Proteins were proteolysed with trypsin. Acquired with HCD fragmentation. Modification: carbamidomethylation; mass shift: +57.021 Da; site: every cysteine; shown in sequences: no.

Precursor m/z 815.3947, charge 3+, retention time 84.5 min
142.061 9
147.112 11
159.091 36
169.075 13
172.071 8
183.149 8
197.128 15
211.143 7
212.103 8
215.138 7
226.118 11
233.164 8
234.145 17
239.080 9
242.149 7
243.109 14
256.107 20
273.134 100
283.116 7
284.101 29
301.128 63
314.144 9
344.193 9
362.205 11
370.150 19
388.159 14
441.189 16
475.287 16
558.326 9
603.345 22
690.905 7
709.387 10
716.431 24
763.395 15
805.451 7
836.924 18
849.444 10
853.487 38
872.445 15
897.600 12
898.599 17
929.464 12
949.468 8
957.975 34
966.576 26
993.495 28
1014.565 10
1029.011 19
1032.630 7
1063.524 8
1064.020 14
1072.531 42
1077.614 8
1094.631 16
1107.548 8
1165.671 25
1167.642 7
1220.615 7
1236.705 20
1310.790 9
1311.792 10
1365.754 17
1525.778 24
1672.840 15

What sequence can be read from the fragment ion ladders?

The precursor has m/z 815.3947 and charge 3+, which gives a neutral mass of 2443.162 Da.

y series, C-terminal end first, starting from the mass of water plus a proton (19.018):
y1 147.112: +128.094 = K
y2 234.145: +87.033 = S
y3 362.205: +128.060 = Q
y4 475.287: +113.082 = L/I
y5 603.345: +128.058 = Q
y6 716.431: +113.086 = L/I
y7 853.487: +137.056 = H
y8 966.576: +113.089 = L/I
y9 1094.631: +128.055 = Q
y10 1165.671: +71.040 = A
y11 1236.705: +71.034 = A
y12 1365.754: +129.049 = possibly E
y13 1525.778: +160.024 = C(+57.02)
y14 1672.840: +147.062 = F
What remains between the final y ion and the whole peptide (MH+)? 771.33 = a gap (residues unknown)

b ions in order from the N-terminus, measured from a proton (1.007):
b2 301.128: +300.121 = possibly H + Y, or N + W (order not shown)
b3 388.159: +87.031 = S

Given the precursor mass, the b ion at 388.159 and the y ion at 1672.840 break bonds that are 384.18 apart: a gap (residues unknown)

The steps fix (300.121 Da)S(384.18 Da)FC(129.049 Da)AAQLHLQLQSK, where a mass stands for residues that they leave open. Read L as L or I.

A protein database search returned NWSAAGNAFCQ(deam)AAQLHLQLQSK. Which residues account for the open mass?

NW accounts for the 300.121 gap (calc. 300.122).
AAGNA accounts for the 384.18 gap (calc. 384.176).
Q(deam) accounts for the 129.049 gap (calc. 129.043).
The whole peptide comes to 2443.170 Da, against 2443.162 measured.

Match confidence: 99%
Ions assigned: 147.11 [y1], 159.09 [imm W], 172.07 [int(GN)], 234.15 [y2], 242.15 [int(QL)], 243.11 [int(AGN)], 273.13 [a2], 283.12 [b2-18], 284.10 [b2-17], 301.13 [b2], 314.14 [int(AAGN)], 344.19 [y3-18], 362.21 [y3], 370.15 [b3-18], 388.16 [b3], 441.19 [b4-18], 475.29 [y4], 603.35 [y5], 716.43 [y6], 763.40 [y13^2], 836.92 [y14^2], 853.49 [y7], 872.45 [y15^2], 929.46 [y16^2], 949.47 [y17-17^2], 957.98 [y17^2], 966.58 [y8], 993.50 [y18^2], 1029.01 [y19^2], 1063.52 [y20-18^2], 1064.02 [y20-17^2], 1072.53 [y20^2], 1077.61 [y9-17], 1094.63 [y9], 1165.67 [y10], 1236.71 [y11], 1365.75 [y12], 1525.78 [y13], 1672.84 [y14]